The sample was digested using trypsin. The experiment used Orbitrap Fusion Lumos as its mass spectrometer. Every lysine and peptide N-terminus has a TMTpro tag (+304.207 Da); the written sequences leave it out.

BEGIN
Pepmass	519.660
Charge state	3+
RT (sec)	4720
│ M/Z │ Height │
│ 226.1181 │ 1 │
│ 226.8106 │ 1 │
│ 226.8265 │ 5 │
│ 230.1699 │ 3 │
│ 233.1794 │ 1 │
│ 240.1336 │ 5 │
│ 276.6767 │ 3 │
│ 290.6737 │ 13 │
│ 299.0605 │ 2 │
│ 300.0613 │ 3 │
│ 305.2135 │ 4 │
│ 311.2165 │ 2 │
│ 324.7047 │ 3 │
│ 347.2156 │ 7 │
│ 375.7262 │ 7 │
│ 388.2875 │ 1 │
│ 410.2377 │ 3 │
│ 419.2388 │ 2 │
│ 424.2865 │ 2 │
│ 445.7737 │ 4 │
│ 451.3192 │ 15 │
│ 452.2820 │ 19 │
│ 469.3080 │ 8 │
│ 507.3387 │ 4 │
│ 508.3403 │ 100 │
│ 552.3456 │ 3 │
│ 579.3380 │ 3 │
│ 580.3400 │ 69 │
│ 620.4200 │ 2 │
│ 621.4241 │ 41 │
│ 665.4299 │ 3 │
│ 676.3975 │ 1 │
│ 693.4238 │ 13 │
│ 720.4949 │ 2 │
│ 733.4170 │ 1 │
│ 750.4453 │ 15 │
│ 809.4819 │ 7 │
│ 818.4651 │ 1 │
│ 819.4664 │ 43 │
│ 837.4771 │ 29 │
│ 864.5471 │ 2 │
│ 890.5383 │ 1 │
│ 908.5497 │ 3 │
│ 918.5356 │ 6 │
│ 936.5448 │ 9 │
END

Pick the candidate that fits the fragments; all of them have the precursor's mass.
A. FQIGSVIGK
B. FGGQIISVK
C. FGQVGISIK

A, peptide FQIGSVIGK. b and y ions matched: 12 for A, 2 for B and 2 for C.

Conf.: 99%
Annotation: {"y1": 451.3192, "y2": 508.3403, "y3": 621.4241, "y3(2+)": 311.2165, "y4": 720.4949, "y6": 864.5471, "b1": 452.2820, "b2": 580.3400, "b3": 693.4238, "b4": 750.4453, "b5": 837.4771, "b6": 936.5448, "b3-17": 676.3975, "b4-17": 733.4170, "b5-18": 819.4664, "b6-18": 918.5356, "a1": 424.2865, "a2": 552.3456, "a3": 665.4299, "a5": 809.4819, "a6": 908.5497, "intact tag": 305.2135}